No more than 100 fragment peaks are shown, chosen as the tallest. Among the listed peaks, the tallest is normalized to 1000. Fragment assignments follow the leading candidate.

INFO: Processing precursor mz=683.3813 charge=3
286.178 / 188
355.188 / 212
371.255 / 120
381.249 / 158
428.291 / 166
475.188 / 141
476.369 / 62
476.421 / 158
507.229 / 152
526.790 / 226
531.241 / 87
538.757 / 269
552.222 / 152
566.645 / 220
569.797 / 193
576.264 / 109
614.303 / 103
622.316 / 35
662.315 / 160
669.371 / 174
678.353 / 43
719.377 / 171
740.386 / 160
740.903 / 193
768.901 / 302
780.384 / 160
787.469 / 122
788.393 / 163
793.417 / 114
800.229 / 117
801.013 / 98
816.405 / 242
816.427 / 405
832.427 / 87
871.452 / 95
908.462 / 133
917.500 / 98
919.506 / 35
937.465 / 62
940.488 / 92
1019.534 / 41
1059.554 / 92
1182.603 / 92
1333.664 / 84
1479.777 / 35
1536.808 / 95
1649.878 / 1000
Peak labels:
y8 1019.534
y9 +Y 1182.603
y12 +PSL 1479.777
y12^2 740.386
y13 +G 1536.808
y13^2 768.901
y14 +I 1649.878
y16^2 +AI 917.500
b3 +TLA 286.178
y14-18^2 816.427
b4-18 381.249
int. VMFE 507.229
int. YHVM 531.241
Rank 1: TLAIIGPSLYHVMFETKK - 0.90
Bonds covered: 7 of 17 | Species: Flavobacterium johnsoniae | Precursor neutral mass: 2047.122 Da

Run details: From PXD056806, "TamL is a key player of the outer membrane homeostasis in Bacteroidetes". This sample is of Flavobacterium johnsoniae origin. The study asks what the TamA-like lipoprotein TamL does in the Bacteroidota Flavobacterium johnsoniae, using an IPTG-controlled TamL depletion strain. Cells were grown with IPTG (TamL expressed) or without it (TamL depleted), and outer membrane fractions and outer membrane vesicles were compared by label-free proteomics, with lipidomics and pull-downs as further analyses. Sample conditions: medium: CYE medium. enzyme=trypsin. What were the spectra measured on? timsTOF Pro.